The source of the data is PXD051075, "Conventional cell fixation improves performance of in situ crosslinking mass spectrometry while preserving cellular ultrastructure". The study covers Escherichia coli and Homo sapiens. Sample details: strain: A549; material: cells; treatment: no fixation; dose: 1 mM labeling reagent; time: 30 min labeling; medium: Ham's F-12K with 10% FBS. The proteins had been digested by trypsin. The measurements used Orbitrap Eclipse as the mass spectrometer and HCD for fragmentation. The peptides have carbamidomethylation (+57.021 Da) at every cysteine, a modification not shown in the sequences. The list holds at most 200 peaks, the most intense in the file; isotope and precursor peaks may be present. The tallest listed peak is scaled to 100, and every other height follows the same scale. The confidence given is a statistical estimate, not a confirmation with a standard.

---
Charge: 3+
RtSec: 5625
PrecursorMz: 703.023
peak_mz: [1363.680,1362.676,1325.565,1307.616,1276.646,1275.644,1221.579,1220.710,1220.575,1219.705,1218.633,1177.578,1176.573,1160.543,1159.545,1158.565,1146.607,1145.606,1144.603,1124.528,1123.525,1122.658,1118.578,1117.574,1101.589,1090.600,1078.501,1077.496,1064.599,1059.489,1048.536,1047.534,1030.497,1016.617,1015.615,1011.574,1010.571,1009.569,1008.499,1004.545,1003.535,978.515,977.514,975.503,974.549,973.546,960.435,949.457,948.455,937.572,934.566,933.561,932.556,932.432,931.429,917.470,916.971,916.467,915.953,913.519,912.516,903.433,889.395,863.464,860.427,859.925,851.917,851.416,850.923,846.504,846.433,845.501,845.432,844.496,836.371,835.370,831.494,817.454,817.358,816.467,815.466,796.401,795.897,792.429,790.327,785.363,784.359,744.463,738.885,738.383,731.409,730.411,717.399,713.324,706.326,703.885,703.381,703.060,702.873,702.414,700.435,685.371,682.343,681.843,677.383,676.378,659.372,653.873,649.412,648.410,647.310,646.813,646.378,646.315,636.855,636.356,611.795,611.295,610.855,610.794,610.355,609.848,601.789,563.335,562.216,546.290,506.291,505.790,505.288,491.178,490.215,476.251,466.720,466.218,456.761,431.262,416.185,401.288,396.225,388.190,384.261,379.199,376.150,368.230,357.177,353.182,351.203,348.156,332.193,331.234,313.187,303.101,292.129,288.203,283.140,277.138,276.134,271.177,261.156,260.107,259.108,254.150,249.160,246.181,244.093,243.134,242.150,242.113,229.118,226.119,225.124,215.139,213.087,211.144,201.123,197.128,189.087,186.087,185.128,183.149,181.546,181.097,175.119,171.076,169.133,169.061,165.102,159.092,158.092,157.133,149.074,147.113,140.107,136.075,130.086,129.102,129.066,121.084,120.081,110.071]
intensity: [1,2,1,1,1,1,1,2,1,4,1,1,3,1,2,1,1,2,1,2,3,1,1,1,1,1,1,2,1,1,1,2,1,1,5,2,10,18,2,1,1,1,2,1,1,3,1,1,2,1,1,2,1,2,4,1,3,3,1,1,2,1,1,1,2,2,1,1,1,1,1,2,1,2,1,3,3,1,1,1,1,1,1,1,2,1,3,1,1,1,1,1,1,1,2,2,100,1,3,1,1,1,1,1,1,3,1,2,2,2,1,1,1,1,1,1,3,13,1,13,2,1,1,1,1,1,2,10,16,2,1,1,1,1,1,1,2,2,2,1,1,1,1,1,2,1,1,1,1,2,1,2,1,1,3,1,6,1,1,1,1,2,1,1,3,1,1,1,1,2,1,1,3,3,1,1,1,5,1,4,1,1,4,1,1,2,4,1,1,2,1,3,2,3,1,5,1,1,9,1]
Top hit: FQIQDISVETEDNKEK(+56.03)K
Confidence: 80%
Also possible: FQIQDISVETEDNK(+56.03)EKK [5%]
The doubt is over which residue is modified.
Marked peaks (top candidate): 120.081: Imm-F, 121.084: Imm-F isotope, 129.102: y(1)-H2O, 130.086: y(1)-NH3, 147.113: y(1), 259.108: b(2)-NH3, 276.134: b(2), 277.138: b(2) isotope, 331.234: y(2), 681.843: y(11)^2, 682.343: y(11)^2 isotope, 738.383: y(12)^2, 738.885: y(12)^2 isotope, 795.897: y(13)^2, 796.401: y(13)^2 isotope, 850.923: y(14)-H2O^2, 851.416: y(14)-NH3^2, 851.917: y(14)-NH3^2 isotope, 859.925: y(14)^2, 860.427: y(14)^2 isotope, 916.467: y(15)^2, 916.971: y(15)^2 isotope, 917.470: y(15)^2 2nd isotope, 1030.497: y(8)-NH3, 1047.534: y(8), 1048.536: y(8) isotope, 1158.565: y(9)-H2O, 1159.545: y(9)-NH3, 1160.543: y(9)-NH3 isotope, 1176.573: y(9), 1177.578: y(9) isotope, 1275.644: y(10), 1276.646: y(10) isotope, 1362.676: y(11), 1363.680: y(11) isotope